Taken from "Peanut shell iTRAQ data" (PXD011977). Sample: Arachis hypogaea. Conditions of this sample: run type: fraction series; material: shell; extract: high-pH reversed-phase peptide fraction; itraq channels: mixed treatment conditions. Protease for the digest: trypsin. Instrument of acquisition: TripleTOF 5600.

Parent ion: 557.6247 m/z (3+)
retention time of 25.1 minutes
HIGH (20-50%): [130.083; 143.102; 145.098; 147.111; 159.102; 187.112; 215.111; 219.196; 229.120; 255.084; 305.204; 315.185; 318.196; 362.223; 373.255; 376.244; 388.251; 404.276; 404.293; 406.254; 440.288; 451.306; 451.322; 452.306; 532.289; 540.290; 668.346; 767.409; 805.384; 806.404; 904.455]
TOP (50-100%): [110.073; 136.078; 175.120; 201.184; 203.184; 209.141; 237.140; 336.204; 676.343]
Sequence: HVVFGQVVEGMDVVR
Est. probability: 99%
Molecular formula: C74H119N21O21S
Calculated mass: 1669.8610 Da
Precursor error: -5.2 ppm
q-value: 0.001
Protein match: Peptidyl-prolyl cis-trans isomerase (Ahy_A09g041385, A0A445BCL3)
Measured neutral mass: 1669.852 Da
Order not fixed by the main ion series: H1-V3, F4-G5, G10-D12
Fragment matches:
110.07  imm H
175.12  y1
209.14  a2
318.20  b3-H2O
336.20  b3
373.26  y3
540.29  b5
668.35  b6
676.34  y6
767.41  b7
805.38  y7
904.46  y8